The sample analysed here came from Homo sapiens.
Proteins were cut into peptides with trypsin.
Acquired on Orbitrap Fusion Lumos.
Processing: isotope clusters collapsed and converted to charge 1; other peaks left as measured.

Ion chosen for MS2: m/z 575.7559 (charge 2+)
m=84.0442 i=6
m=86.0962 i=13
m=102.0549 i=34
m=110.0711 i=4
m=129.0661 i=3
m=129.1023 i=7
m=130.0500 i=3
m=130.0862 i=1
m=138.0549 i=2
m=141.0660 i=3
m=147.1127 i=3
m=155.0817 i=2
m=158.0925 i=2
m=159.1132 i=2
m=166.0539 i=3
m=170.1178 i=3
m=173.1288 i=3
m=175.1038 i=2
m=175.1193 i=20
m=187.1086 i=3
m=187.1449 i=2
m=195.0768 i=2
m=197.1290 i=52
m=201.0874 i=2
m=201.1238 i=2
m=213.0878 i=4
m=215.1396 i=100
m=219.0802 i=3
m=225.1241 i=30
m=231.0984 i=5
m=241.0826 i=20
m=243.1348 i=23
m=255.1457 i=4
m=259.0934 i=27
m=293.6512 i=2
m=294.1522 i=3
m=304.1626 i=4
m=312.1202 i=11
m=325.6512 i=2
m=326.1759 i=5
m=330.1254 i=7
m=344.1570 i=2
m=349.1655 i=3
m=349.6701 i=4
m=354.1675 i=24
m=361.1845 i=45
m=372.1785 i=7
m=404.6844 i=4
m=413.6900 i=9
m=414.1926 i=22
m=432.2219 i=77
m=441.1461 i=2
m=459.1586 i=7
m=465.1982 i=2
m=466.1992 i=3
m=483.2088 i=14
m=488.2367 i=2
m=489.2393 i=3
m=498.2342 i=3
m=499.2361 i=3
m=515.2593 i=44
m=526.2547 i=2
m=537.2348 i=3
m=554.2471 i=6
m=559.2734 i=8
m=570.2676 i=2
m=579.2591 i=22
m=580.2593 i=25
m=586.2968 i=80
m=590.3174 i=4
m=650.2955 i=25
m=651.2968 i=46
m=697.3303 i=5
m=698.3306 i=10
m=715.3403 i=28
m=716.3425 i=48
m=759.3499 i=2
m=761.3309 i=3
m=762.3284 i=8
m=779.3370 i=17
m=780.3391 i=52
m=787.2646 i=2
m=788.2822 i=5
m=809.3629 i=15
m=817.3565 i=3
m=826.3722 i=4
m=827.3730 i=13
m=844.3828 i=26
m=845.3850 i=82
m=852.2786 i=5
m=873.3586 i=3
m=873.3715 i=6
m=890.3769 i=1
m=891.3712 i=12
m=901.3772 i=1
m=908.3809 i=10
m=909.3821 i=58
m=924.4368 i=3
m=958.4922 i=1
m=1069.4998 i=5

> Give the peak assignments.
175.12,y1 +R
304.16,y2 +E
361.18,y3 +G
432.22,y4 +A
579.26,y5 +M(+15.99)
650.30,y6 +A
325.65,y6++
779.34,y7 +E
908.38,y8 +E
243.13,b2 +EL
372.18,b3 +E
158.09,y1-NH3
344.16,y3-NH3
515.26,y5-CH4SO
586.30,y6-CH4SO
293.65,y6-CH4SO++
715.34,y7-CH4SO
761.33,y7-H2O
844.38,y8-CH4SO
890.38,y8-H2O
225.12,b2-H2O
354.17,b3-H2O
483.21,b4-H2O
554.25,b5-H2O
102.05,a1
215.14,a2
84.04,immonium E-H2O
86.10,immonium L/I

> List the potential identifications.
ELEEAM(+15.99)AGER
Probability: 99%
Close rivals: none close

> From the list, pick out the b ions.
b2 and b3.